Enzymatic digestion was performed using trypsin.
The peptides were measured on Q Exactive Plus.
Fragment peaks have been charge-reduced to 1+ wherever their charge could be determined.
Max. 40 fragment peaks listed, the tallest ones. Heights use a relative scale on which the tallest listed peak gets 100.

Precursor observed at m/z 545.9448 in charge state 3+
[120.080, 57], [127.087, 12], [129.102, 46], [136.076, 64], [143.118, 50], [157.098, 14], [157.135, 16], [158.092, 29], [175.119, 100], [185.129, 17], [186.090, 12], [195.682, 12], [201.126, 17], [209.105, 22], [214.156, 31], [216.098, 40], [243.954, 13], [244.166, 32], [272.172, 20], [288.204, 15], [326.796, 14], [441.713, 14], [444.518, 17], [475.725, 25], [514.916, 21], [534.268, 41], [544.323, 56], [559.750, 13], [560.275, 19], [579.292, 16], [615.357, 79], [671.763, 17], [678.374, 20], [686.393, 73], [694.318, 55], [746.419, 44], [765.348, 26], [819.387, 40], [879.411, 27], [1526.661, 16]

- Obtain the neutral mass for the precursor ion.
  1634.813 Da, where the mass equals 3 times (m/z − 1.00728).

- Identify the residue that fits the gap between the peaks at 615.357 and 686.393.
  Measured gap 71.036 versus residue mass 71.037: a match to alanine (A).

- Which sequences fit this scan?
  AHLADADANAAAGAQLR, 99%

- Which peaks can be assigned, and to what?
  175.119 y1 | 615.357 y6 | 686.393 y7 | 544.323 y5 | 694.318 b7 | 158.092 y1-NH3 | 879.411 b9 | 765.348 b8 | 475.725 b10 2+ | 209.105 b2 | 185.129 LA internal | 157.135 LA-CO internal | 579.292 b6 | 288.204 y2 | 186.090 AN internal

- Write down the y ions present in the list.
  y1, y2, y5, y6 and y7.